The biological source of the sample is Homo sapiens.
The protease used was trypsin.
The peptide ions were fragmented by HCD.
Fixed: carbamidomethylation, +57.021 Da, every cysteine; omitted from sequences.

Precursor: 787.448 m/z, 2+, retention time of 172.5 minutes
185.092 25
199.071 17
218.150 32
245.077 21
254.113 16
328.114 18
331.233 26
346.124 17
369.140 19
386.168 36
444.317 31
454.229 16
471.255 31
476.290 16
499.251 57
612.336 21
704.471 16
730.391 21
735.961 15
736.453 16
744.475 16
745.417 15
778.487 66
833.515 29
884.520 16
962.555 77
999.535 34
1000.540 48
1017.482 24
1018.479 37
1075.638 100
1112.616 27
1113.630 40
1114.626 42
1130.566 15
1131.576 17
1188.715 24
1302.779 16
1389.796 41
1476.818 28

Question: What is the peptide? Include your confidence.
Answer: PSSNLLEQ[+0.9840]FILLAK (0.99)

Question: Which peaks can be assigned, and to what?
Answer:
185.092 → b2
218.150 → y2
254.113 → b3-18
331.233 → y3
369.140 → b4-17
386.168 → b4
444.317 → y4
471.255 → a5
499.251 → b5
612.336 → b6
704.471 → y6
833.515 → y7
962.555 → y8
1017.482 → b9
1075.638 → y9
1130.566 → b10
1131.576 → b10 13C
1188.715 → y10
1302.779 → y11
1389.796 → y12
1476.818 → y13

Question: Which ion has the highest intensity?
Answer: m/z 1075.638 corresponds to y9, i.e. the last 9 residues (LEQFILLAK), charge 1+.

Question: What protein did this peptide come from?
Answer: COP9 signalosome complex subunit 7b (COPS7B, Q9H9Q2), residues 7 to 20.

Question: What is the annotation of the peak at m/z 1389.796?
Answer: The peak at m/z 1389.796 is y12: the last 12 residues (SNLLEQFILLAK), charge 1+.